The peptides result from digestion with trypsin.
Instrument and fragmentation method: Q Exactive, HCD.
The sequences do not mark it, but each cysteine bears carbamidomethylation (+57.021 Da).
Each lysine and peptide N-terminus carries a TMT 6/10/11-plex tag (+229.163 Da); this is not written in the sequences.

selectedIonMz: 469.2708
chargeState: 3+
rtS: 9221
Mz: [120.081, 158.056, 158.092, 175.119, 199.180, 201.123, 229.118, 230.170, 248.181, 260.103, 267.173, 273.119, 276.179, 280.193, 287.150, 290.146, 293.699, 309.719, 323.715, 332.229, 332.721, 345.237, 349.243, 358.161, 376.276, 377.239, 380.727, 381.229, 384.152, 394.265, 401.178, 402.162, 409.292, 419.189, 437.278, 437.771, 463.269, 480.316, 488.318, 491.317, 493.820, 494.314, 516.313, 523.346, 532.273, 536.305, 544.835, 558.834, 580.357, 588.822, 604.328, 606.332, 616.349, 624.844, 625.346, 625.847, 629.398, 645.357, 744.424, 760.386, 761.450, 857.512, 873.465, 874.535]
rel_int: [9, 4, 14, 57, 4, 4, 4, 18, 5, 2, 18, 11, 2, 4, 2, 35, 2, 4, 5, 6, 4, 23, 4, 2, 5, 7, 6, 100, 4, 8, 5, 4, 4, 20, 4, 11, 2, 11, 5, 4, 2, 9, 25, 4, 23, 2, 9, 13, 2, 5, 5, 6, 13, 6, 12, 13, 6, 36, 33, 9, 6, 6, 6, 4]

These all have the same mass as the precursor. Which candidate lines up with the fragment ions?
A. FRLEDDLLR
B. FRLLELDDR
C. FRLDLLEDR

FRLDLLEDR, option C.

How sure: very strong
Fragment ions: 120.081 immonium F | 158.092 y1-NH3+ | 175.119 y1+ | 201.123 int(LD-CO) | 229.118 int(LD) | 230.170 cleaved tag | 267.173 b2++ | 273.119 y2-NH3+ | 290.146 y2+ | 323.715 b3++ | 349.243 a1+ | 358.161 int(LED) | 377.239 b1+ | 381.229 b4++ | 401.178 y3-H2O+ | 402.162 y3-NH3+ | 419.189 y3+ | 437.771 b5++ | 463.269 parent-H2O+++ | 494.314 b6++ | 516.313 b2-NH3+ | 532.273 y4+ | 558.834 b7++ | 616.349 b8++ | 629.398 b3-NH3+ | 645.357 y5+ | 744.424 b4-NH3+ | 760.386 y6+ | 761.450 b4+ | 857.512 b5-NH3+ | 873.465 y7+ | 874.535 b5+